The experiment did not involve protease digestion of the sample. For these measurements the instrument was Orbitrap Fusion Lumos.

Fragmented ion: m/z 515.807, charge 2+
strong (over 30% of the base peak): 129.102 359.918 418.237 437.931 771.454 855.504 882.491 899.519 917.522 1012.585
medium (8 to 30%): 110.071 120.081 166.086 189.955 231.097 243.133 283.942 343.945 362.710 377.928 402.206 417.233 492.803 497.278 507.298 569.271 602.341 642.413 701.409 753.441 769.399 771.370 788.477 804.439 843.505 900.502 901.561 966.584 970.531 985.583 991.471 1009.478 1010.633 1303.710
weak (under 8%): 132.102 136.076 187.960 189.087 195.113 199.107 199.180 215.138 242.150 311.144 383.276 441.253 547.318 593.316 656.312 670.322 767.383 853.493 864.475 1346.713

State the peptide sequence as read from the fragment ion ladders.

Given a precursor m/z of 515.807 and a charge of 2+, the neutral mass equals 1029.599 Da.

Start at 19.018 (water plus a proton) and follow the y series from the C-terminus:
y1 132.102: +113.084 = L/I
y(n) 804.439: +672.337 = an unresolved gap
y(n) 917.522: +113.083 = L/I
Last y ion to whole peptide (MH+): 113.08 = L/I

b series, N-terminal end first, starting from the mass of a proton (1.007):
b(n) 383.276: +382.269 = an unresolved gap
b(n) 642.413: +259.137 = perhaps K + M (order unknown)
b(n) 771.454: +129.041 = E
b(n) 899.519: +128.065 = Q
From the final b ion to the full peptide (MH+, water subtracted): 113.08 = L/I

Between the cleavages of b 383.276 and y 804.439, by the precursor mass: 156.10 = R

These singly charged ions give only part of the sequence: LLR[259.137]EQL. Any L could be I.

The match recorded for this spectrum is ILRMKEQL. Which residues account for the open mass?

Gap 259.137 -> MK (259.135)
The peptide's calculated mass is 1029.600 Da.

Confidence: very high
Interpreted peaks:
132.10 → y1
804.44 → y6
917.52 → y7
383.28 → b3
642.41 → b5
771.45 → b6
899.52 → b7
242.15 → y2-H2O
243.13 → y2-NH3
900.50 → y7-NH3
753.44 → b6-H2O
882.49 → b7-NH3
441.25 → b7-H2O++
199.18 → a2
507.30 → precursor-NH3++